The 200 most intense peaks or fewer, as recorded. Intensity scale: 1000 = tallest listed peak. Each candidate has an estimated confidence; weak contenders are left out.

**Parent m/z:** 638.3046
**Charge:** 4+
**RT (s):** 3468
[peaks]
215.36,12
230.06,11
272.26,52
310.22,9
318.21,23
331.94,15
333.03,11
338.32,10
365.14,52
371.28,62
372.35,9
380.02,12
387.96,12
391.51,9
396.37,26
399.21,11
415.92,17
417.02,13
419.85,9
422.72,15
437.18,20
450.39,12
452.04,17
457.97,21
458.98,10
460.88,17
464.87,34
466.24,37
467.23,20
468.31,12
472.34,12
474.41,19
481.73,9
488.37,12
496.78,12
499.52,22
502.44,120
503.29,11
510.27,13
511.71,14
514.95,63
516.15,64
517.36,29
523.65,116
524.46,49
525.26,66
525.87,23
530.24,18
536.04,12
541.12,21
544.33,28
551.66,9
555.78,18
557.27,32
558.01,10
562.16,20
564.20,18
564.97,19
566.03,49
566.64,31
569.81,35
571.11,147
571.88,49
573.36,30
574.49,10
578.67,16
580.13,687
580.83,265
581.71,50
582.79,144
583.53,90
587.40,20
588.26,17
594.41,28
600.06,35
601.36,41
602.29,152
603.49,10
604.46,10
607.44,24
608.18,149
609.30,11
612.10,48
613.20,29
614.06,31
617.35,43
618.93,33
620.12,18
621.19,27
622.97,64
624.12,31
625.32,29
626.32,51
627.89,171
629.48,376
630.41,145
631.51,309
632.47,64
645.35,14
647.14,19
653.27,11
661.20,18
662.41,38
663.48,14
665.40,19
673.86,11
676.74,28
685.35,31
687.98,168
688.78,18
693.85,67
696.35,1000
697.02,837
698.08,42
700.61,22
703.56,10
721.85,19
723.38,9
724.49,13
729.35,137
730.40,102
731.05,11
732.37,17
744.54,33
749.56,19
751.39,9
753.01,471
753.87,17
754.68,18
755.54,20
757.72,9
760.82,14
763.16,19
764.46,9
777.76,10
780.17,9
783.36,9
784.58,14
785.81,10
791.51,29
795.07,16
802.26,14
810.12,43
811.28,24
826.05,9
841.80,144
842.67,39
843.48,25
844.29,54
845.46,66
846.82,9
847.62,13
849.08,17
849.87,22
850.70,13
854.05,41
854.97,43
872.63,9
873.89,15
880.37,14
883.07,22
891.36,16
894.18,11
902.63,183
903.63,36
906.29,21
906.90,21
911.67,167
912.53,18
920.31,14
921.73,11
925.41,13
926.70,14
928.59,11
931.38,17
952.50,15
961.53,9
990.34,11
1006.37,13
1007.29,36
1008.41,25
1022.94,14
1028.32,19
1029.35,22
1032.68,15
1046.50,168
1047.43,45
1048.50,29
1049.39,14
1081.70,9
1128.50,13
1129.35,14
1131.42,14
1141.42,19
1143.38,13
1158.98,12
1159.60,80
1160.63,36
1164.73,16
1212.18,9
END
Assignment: HLESYVDSDILNDEEEYKVPR
Probability correct: 99%
Theoretical neutral mass: 2549.1922 Da | Precursor error: -1.1 ppm | Share of listed intensity explained: 40% | Cleavages seen: 10 of 20 | Protein: non-reducing end alpha-L-arabinofuranosidase (SAMN02745229_01022, A0A1M5WEP8)
Ion assignments: 272.26 (y2); 371.28 (y3); 499.52 (y4); 662.41 (y5); 791.51 (y6); 582.79 (y9 2+); 696.35 (y11 2+); 753.01 (y12 2+); 502.44 (y12 3+); 854.05 (y14 2+); 911.67 (y15 2+); 608.18 (y15 3+); 729.35 (b6); 844.29 (b7); 1046.50 (b9); 523.65 (b9 2+); 1159.60 (b10); 580.13 (b10 2+); 627.89 (b11-H2O 2+); 602.29 (a5 or y15-H2O 3+); 902.63 (y15-H2O 2+ or y7-H2O); 372.35 (y3 M+1); 663.48 (y5 M+1); 1047.43 (b9 M+1); 1160.63 (b10 M+1)

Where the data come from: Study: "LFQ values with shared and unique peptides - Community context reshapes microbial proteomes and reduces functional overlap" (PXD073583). Sample conditions: medium: YCFA medium. Enzyme used for proteolysis: trypsin. Fragmentation = CID. MS2 resolution: low (0.5 m/z tolerance).